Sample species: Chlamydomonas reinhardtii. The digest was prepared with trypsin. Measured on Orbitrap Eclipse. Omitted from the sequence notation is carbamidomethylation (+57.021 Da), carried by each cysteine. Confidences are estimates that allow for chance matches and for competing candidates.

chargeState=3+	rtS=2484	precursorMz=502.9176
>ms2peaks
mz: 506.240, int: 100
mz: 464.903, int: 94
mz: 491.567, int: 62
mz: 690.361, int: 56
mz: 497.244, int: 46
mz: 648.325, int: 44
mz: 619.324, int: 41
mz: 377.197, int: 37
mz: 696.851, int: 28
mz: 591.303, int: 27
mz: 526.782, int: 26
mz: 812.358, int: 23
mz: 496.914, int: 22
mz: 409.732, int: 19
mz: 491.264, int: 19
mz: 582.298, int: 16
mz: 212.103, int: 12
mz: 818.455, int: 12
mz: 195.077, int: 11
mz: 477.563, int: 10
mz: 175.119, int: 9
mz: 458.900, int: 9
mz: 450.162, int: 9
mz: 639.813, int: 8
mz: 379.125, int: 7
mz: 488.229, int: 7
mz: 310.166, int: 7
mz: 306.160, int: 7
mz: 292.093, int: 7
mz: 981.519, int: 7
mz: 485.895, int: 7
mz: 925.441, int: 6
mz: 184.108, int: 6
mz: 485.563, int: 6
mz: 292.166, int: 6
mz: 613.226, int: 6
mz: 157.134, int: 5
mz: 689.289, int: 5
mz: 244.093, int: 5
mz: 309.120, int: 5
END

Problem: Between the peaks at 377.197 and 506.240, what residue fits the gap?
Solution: Gap of 129.043 observed, consistent with residue mass 129.043 for glutamate (E).

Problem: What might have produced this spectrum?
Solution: {"NPNEAYKAIEAMR": 0.99}

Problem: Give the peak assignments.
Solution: 175.119 is y1, 184.108 is a2, 195.077 is b2-17, 212.103 is b2, 244.093 is int. NE, 292.166 is int. YK, 306.160 is y2, 309.120 is b3-17, 310.166 is y5^2, 377.197 is y3, 409.732 is y7^2, 464.903 is y12^3, 488.229 is y4-18, 491.264 is y8^2, 496.914 is p-18^3, 497.244 is p-17^3, 506.240 is y4, 526.782 is y9^2, 582.298 is y10-18^2, 591.303 is y10^2, 619.324 is y5, 639.813 is y11-17^2, 648.325 is y11^2, 689.289 is b6, 690.361 is y6, 696.851 is y12^2, 818.455 is y7, 981.519 is y8